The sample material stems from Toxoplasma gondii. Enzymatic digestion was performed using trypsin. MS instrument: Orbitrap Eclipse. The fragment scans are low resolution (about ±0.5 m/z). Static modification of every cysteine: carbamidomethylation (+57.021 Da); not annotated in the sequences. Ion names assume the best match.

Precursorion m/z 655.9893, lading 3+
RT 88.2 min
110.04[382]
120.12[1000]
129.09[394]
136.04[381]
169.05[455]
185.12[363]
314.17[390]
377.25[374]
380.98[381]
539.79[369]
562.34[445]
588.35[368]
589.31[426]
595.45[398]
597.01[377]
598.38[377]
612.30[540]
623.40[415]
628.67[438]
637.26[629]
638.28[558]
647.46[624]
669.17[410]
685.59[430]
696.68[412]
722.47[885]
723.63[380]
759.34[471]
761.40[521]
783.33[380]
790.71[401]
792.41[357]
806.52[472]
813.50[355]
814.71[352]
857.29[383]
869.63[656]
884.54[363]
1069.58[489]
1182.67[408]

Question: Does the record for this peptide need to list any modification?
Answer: No.

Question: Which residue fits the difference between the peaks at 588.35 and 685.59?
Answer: Difference 97.24, in line with proline (P) (residue mass 97.05).

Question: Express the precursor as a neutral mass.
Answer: With 1.00728 as the proton mass, (m/z − 1.00728) × 3 = 1964.946 Da.

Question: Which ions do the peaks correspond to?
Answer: y3 +TTR = 377.25, y5 +NA = 562.34, y6 +C = 722.47, y7 +F = 869.63, y9 +EA = 1069.58, y10 +L = 1182.67, b3 +ILS = 314.17, b5 +CN = 588.35, b6 +P = 685.59, immonium F = 120.12, y6 iso1 = 723.63

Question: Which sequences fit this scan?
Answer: ILSCNPVLEAFCNATTR - near certain, 99%

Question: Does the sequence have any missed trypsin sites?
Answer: No missed cleavages.

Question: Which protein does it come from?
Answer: Myosin J (TGME49_257470, A0A125YHI7), residues 374 to 390.